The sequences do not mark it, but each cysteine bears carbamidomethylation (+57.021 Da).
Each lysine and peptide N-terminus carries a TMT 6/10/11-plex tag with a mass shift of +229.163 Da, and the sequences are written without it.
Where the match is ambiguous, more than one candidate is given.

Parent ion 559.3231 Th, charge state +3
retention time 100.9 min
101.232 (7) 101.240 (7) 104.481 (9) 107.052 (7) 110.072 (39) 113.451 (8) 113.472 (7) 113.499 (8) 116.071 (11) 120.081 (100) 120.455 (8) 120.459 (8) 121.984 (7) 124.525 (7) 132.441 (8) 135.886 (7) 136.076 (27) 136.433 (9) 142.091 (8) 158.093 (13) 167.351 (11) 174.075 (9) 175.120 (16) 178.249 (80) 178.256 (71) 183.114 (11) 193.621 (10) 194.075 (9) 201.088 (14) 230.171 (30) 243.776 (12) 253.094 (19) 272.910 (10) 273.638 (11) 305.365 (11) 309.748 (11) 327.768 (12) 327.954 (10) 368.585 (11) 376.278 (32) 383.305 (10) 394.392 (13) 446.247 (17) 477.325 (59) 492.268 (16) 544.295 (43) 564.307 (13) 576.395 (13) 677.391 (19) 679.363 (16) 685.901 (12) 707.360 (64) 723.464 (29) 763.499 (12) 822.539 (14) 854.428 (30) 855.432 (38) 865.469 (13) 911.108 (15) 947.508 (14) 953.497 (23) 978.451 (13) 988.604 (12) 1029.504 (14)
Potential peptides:
1. EGQYFVFVTK [0.99]
PTMs: only the fixed ones
Formula: C75[13C]8H124N14[15N]2O20
Calculated monoisotopic mass: 1674.9387 Da
Share of listed intensity explained: 39%
Protein: DNA topoisomerase (ATP-hydrolyzing) (Dhaf_2677, B8FW91)
Neutral mass: 1674.947 Da
Fragment assignments:
m/z 120.081: F immonium
m/z 136.076: Y immonium
m/z 230.171: tag ion
m/z 376.278: y1
m/z 477.325: y2
m/z 544.295: b3
m/z 576.395: y3
m/z 679.363: a4
m/z 707.360: b4
m/z 723.464: y4
m/z 822.539: y5
m/z 854.428: b5
m/z 953.497: b6

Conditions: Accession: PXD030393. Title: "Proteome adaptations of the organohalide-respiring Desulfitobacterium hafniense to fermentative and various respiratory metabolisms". Material from Desulfitobacterium hafniense DCB-2 was analysed. Sample conditions: strain: DCB-2; material: cells; extract: OFF-Gel peptide fraction; fraction: 04. Proteins were digested with trypsin. MS2 spectra: HCD, acquired on Orbitrap Fusion Lumos.